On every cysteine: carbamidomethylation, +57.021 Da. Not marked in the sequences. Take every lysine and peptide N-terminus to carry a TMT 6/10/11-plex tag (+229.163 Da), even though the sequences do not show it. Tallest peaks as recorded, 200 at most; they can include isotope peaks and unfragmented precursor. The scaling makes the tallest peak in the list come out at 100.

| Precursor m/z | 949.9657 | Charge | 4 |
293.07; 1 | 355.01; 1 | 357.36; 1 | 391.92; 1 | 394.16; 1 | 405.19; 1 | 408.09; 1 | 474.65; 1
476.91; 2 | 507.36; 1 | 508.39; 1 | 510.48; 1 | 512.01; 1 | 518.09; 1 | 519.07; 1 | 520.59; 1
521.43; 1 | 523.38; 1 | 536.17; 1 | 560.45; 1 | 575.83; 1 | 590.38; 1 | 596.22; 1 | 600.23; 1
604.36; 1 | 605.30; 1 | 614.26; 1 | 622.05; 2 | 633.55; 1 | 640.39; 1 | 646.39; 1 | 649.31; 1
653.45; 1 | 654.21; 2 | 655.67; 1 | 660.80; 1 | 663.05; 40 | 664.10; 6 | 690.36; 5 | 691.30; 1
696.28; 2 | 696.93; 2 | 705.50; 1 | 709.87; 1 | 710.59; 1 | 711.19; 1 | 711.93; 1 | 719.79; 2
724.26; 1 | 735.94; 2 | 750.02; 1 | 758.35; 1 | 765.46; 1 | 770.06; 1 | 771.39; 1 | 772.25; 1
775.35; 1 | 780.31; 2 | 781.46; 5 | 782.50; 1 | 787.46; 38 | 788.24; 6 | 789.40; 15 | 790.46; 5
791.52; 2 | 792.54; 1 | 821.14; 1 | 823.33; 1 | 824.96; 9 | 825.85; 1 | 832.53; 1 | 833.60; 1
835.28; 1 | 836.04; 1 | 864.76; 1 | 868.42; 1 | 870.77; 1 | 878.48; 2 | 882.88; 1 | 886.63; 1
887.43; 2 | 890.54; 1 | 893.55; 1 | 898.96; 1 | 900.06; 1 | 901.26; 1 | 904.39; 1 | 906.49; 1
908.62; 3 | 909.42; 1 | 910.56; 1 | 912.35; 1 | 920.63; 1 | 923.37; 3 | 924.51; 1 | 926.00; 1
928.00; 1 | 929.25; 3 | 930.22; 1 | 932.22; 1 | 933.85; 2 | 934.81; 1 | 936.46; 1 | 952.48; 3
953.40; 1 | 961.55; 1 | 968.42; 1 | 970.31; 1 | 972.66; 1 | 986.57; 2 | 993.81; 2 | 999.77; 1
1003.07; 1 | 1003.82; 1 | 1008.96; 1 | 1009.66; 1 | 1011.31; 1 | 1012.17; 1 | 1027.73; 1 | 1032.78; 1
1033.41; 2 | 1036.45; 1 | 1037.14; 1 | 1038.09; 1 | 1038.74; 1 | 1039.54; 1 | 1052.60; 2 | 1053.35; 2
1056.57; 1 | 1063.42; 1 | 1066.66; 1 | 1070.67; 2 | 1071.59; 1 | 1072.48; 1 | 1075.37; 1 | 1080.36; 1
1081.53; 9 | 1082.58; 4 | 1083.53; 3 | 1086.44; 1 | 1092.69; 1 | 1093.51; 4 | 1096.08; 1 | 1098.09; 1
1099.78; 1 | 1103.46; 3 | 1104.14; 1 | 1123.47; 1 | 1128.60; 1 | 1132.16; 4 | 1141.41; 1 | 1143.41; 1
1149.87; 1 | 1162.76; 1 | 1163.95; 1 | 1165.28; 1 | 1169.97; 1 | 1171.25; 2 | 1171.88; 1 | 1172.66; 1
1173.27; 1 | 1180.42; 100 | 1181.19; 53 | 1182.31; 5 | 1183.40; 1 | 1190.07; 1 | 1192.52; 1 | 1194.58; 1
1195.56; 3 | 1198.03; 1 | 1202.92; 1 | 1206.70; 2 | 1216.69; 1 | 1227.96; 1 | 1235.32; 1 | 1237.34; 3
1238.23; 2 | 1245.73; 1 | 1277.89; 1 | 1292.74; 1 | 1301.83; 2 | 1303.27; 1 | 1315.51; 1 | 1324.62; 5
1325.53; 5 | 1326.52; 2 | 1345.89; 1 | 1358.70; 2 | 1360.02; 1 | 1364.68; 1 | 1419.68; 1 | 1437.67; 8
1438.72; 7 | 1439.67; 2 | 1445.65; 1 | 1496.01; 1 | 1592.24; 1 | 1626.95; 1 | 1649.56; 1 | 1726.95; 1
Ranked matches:
#1 SGNSDVYENEIPGGQYTN(deam)LHFQAHSMGLGSK (confidence 40%)
#2 SGNSDVYENEIPGGQ(deam)YTNLHFQAHSMGLGSK (confidence 25%)
#3 SGNSDVYENEIPGGQYTNLHFQAHSMGLGSK selected as M+1 (confidence 15%)
#4 SGNSDVYENEIPGGQYTNLHFQ(deam)AHSMGLGSK (confidence 10%)
Protein: Pyruvate carboxylase, mitochondrial (PC, P11498); Residues: 856-886; Neutral mass: 3795.834 Da
Fragment ions (first sequence):
mz,ion
663.05,b10²⁺
787.46,y20³⁺
789.40,b6
790.46,b6 M+1
824.96,b14²⁺
908.62,y7
909.42,y7 M+1
952.48,b7
953.40,b7 M+1
1081.53,b8
1082.58,b8 M+1
1103.46,y18²⁺
1132.16,y19²⁺
1180.42,y20²⁺
1195.56,b9
1237.34,y21²⁺
1324.62,b10
1325.53,b10 M+1
1437.67,b11
1438.72,b11 M+1

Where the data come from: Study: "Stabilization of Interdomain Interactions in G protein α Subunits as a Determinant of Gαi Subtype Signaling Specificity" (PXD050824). The sample was obtained from Homo sapiens. Proximity-labeling proteomics compared the interaction partners of the closely related G protein subunits Gαi1 and Gαi2 to explain why Gαi1 engages targets such as PDZ-RhoGEF more strongly. Labeled proteins were digested on bead, multiplexed with TMT 11-plex and fractionated, so each run mixes all conditions. Digested with trypsin. Instrument: Orbitrap Fusion; fragmentation: CID. MS2 resolution: low (0.5 m/z tolerance).